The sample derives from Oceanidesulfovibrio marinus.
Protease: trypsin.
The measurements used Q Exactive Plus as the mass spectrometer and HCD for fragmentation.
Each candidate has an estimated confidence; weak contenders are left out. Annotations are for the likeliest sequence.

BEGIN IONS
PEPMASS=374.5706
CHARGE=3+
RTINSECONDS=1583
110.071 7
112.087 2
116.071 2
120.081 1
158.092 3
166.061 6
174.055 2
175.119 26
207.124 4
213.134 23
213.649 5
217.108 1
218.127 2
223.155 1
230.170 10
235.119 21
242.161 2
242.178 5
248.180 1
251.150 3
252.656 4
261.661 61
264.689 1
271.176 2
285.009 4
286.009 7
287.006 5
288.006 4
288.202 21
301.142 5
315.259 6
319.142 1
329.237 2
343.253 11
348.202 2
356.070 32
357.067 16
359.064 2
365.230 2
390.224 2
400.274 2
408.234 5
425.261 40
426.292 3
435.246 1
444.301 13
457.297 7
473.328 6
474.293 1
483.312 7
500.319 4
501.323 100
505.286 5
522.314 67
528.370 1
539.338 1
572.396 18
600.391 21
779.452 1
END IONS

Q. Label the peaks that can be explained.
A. 110.071 = immonium H; 112.087 = immonium R-NH3; 158.092 = y1-NH3; 175.119 = y1; 207.124 = int PH-CO; 213.134 = y3++; 223.155 = int HL-CO; 230.170 = intact tag; 235.119 = int PH; 251.150 = int HL; 261.661 = y4++; 271.176 = y2-NH3; 288.202 = y2; 315.259 = a1; 343.253 = b1; 348.202 = int PHL; 408.234 = y3-NH3; 425.261 = y3; 426.292 = b2-H2O; 444.301 = b2; 473.328 = a3; 474.293 = b7++; 483.312 = b3-H2O; 501.323 = b3; 505.286 = y4-NH3; 522.314 = y4; 572.396 = a4; 600.391 = b4; 779.452 = y7

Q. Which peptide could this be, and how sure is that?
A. [TMT6plex]-ITGVPHLR
Confidence in the match: 0.99
Other candidates: -

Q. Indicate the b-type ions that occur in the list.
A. b1, b2, b3, b4 and b7.

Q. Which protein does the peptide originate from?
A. 3-phosphoshikimate 1-carboxyvinyltransferase (aroA, A0ABX6NGV2), residues 352 to 359.

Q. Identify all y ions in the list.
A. y1, y2, y3, y4 and y7.

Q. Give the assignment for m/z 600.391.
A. m/z 600.391 is due to b4, that is, the first 4 residues (ITGV), charge 1+.